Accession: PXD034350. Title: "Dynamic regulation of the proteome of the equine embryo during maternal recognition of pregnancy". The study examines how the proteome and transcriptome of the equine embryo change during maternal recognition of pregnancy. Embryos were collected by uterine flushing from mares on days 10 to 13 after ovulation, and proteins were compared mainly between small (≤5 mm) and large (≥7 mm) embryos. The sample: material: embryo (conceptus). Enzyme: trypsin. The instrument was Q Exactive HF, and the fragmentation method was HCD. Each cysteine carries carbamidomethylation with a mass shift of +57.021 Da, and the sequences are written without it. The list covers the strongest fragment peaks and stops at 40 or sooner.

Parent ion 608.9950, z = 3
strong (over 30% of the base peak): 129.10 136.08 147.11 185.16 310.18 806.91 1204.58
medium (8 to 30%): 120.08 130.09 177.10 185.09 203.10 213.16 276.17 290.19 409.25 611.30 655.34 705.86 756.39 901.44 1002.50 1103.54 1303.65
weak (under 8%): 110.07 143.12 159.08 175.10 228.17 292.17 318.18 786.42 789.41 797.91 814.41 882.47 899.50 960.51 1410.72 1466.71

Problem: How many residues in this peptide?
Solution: The peptide has 17 residues.

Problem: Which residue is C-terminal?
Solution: Lysine (K).

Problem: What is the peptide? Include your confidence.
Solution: VITTTGSAIRVDSDVYK
ID confidence: 0.99

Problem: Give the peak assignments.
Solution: y1-H2O 129.10 | y1-NH3 130.09 | Imm-Y 136.08 | y1 147.11 | internal TG 159.08 | internal TT-H2O 185.09 | a2 185.16 | internal TT 203.10 | b2 213.16 | y2-H2O 292.17 | y2 310.18 | y3 409.25 | y5 611.30 | y12(2+) 655.34 | y13(2+) 705.86 | y14(2+) 756.39 | y15-H2O(2+) 797.91 | y15(2+) 806.91 | y13 1410.72

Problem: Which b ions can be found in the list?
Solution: b2.

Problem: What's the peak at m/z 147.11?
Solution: The peak at m/z 147.11 comes from y1, that is, the last residue (K), charge 1+.